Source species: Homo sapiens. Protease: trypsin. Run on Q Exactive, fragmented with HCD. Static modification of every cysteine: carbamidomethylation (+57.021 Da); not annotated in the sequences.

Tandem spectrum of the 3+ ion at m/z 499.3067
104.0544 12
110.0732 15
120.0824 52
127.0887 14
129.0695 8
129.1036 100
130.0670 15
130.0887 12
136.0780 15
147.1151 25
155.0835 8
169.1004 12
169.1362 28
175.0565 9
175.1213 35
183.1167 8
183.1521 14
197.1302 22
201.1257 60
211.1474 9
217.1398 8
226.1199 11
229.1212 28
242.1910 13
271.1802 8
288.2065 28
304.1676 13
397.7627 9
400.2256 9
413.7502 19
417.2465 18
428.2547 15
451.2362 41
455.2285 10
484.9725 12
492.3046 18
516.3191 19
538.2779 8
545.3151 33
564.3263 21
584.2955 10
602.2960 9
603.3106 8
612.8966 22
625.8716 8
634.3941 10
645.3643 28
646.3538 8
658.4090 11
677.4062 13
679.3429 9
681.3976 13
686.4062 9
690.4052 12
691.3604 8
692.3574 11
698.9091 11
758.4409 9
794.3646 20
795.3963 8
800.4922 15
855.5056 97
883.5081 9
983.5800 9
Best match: VEK[+43.0058]LKPLEVELR (probable, 85%)
Mods: carbamylation on K3
Formula: C67H118N18O20
Calculated mass: 1494.8770 Da
Precursor mass error: +14.2 ppm
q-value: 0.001
Protein match: Transmembrane emp24 domain-containing protein 10 (TMED10, P49755)
Location: 141-152
Taxon: Homo sapiens
Order taken from the database: none
Peak annotations: y1 at 175.12 | a2 at 201.13 | b2 at 229.12 | y2-NH3 at 271.18 | y2 at 288.21 | b3 at 400.23 | y3 at 417.25 | y7^2 at 428.25 | y8^2 at 492.30 | y4 at 516.32 | y10-NH3^2 at 625.87 | y10^2 at 634.39 | y5 at 645.36 | y11-NH3^2 at 690.41 | y11^2 at 698.91 | y6 at 758.44 | y7 at 855.51